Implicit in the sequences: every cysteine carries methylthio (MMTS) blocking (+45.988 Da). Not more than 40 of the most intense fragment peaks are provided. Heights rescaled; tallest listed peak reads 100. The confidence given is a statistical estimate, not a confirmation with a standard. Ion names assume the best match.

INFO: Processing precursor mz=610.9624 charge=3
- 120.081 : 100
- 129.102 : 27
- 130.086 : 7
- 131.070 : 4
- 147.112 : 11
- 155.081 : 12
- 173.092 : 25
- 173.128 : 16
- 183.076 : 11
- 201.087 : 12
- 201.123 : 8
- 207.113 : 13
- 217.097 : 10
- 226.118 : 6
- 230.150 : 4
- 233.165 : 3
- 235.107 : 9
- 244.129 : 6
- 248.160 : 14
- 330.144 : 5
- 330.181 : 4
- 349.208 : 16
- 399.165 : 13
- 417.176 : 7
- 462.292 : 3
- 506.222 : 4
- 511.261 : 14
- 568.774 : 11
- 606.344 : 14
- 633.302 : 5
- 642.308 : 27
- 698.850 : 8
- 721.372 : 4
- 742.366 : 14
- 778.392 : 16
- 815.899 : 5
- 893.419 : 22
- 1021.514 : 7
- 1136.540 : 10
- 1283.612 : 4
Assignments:
m/z 147.112: y1 +K
m/z 248.160: y2 +T
m/z 349.208: y3 +T
m/z 462.292: y4 +I
m/z 606.344: y6 +GS
m/z 721.372: y7 +D
m/z 778.392: y8 +G
m/z 893.419: y9 +D
m/z 1021.514: y10 +K
m/z 511.261: y10^2
m/z 1136.540: y11 +D
m/z 568.774: y11^2
m/z 1283.612: y12 +F
m/z 642.308: y12^2
m/z 698.850: y13^2 +L
m/z 742.366: y14^2 +S
m/z 815.899: y15^2 +F
m/z 201.087: b2 +EA
m/z 129.102: y1-H2O
m/z 130.086: y1-NH3
m/z 230.150: y2-H2O
m/z 633.302: y12-H2O^2
m/z 183.076: b2-H2O
m/z 330.144: b3-H2O
m/z 417.176: b4-H2O
m/z 173.092: a2
m/z 173.128: internal SL-CO
m/z 201.123: internal SL
m/z 207.113: internal FS-CO
m/z 217.097: internal FS-H2O
m/z 235.107: internal FS
m/z 244.129: internal DK
m/z 506.222: internal FDKD
m/z 120.081: imm. F
Peptide candidates:
- EAFSLFDKDGDGSITTK - confident
Modifications: none; Molecular formula: C80H123N19O30; Precursor error: -1.6 ppm; Explained intensity: 92%; Cleavages seen: 14 of 16; Taxon: Marchantia polymorpha; Residues the ladder does not order: E1-A2, G12-S13

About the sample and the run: In terms of species, the sample is from Marchantia polymorpha. The proteins underwent trypsin digestion. Acquisition details: instrument Orbitrap Exploris 480, fragmentation HCD.